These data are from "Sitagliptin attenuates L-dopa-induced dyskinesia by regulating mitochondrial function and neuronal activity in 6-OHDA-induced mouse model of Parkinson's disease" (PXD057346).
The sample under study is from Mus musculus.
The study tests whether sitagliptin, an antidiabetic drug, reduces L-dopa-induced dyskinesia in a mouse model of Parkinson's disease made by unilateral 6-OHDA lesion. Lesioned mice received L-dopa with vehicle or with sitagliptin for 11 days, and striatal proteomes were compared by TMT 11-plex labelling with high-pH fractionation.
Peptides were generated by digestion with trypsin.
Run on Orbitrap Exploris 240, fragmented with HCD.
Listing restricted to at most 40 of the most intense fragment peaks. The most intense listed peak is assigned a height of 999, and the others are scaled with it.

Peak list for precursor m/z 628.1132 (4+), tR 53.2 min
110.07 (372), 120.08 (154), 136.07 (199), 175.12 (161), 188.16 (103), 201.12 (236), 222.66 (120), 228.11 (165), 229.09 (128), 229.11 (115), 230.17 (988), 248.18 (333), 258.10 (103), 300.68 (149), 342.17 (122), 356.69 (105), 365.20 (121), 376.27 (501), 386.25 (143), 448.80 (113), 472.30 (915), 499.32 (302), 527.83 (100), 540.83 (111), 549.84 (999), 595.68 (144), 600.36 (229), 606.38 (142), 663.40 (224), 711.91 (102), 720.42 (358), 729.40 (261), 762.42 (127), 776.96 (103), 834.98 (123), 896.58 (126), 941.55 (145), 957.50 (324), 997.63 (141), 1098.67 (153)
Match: NK(+229.16)QELDINNITTYK(+229.16)K(+229.16)
Certainty: 99%
Mods: a TMT 6/10/11-plex tag on K2, a TMT 6/10/11-plex tag on K14 and a TMT 6/10/11-plex tag on K15
Molecular formula: C103[13C]12H192N25[15N]3O33
Precursor mass error: -11.3 ppm
Explained intensity: 77%
Bonds covered: 11 of 14
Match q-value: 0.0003
Observed mass: 2508.424 Da
Stretches of unproven order: N1-K2, L5-D6, Y13-K14
Peak labels: y5++ at 549.84, whole tag at 230.17, b2 at 472.30, y1 at 376.27, y8++ at 720.42, b6 at 957.50, y4++ at 499.32, b4 at 729.40, int LD-CO at 201.12, b3 at 600.36, y7++ at 663.40, imm. Y at 136.07, y5 at 1098.67, b3++ at 300.68, y6++ at 606.38, y4 at 997.63, int NN at 229.09, y3 at 896.58, int INN at 342.17, b4++ at 365.20, int LD at 229.11, y3++ at 448.80, y5-H2O++ at 540.83, b4-NH3++ at 356.69, y9++ at 776.96, int QE at 258.10, y8-NH3++ at 711.91